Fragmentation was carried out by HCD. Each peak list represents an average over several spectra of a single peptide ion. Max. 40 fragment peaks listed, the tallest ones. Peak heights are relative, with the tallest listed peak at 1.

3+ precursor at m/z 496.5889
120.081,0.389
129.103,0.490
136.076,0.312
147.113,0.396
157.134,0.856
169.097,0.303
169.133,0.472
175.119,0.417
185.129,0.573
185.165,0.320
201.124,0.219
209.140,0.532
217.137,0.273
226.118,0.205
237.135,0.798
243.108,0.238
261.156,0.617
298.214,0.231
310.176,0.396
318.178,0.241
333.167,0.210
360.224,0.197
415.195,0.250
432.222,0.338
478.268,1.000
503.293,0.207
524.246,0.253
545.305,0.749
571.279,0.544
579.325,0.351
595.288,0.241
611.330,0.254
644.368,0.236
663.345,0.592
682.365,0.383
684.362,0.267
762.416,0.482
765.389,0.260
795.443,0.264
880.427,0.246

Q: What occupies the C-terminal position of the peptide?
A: Lysine, symbol K.

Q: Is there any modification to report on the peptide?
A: Yes - carbamidomethylation on C6.

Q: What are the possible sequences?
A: AIIAAC(cam)DEVLNNGK
Certainty: near certain, 99%

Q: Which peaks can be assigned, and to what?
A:
mz,ion
147.113,y1 +K
318.178,y3 +NG
432.222,y4 +N
545.305,y5 +L
644.368,y6 +V
185.129,b2 +AI
298.214,b3 +I
129.103,y1-H2O
415.195,y4-NH3
157.134,a2

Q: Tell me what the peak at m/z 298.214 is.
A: m/z 298.214 is identified as b3, representing the first 3 residues (AII), charge 1+.

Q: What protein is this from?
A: Aspartate ammonia-lyase (aspA, P0AC38), residues 75 to 88.